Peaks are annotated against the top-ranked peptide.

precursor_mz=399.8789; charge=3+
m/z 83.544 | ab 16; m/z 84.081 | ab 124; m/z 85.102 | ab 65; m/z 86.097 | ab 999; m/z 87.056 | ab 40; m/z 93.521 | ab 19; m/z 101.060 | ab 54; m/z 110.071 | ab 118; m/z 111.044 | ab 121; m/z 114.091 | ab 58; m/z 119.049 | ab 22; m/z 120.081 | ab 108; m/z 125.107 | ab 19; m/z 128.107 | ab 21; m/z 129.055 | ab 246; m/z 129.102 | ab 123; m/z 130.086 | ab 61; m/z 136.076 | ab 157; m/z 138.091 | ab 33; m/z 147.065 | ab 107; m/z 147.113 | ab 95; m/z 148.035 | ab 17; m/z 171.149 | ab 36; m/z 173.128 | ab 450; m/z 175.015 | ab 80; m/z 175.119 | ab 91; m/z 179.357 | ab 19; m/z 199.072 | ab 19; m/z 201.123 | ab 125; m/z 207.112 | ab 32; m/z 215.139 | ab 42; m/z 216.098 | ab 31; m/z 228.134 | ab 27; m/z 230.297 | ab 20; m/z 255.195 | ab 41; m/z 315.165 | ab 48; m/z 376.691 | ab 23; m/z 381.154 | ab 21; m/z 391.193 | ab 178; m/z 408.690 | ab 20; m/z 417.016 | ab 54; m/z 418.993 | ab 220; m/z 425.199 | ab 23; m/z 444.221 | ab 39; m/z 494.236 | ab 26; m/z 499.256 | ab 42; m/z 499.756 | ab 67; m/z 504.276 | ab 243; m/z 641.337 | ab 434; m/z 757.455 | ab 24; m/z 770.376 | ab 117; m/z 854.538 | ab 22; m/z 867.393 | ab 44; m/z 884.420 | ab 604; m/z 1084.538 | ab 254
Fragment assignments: 175.119 y1 +R, 391.193 y3 +SE, 504.276 y4 +I, 641.337 y5 +H, 770.376 y6 +E, 884.420 y7 +N, 499.256 y8²⁺ +I, 1084.538 y9 +S, 201.123 b2 +LS, 376.691 y6-H2O²⁺, 867.393 y7-NH3, 173.128 a2, 228.134 int(IN), 315.165 int(SIN), 494.236 int(INEH), 86.097 Imm-L/I, 87.056 Imm-N, 110.071 Imm-H
Best hit: LSINEHISER
How sure: 99%
Alternatives: none found
PTMs: none | Chemical formula: C50H84N16O18 | Theoretical neutral mass: 1196.6149 Da | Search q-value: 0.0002 | Protein match: Beta-glucosidase (SAMN05444388_104193, A0A1M5MJ24) | Protein positions: 244-253 | Species: Flavobacterium johnsoniae | Observed mass: 1196.615 Da | Residues whose order the peaks leave open: S8-E9

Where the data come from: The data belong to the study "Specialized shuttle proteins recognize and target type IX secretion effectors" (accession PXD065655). The biological source of the sample is Flavobacterium johnsoniae. Conditions of this sample: strain: CJ1827 (streptomycin-resistant derivative of ATCC 17061); material: cell lysate; medium: Casitone Yeast Extract (CYE); extract: anti-GFP co-immunoprecipitation after DSSO cross-linking. The peptides result from digestion with trypsin. For these measurements the instrument was Q Exactive Plus. Fragment m/z values are singly charged equivalents where a charge could be assigned, and as recorded otherwise.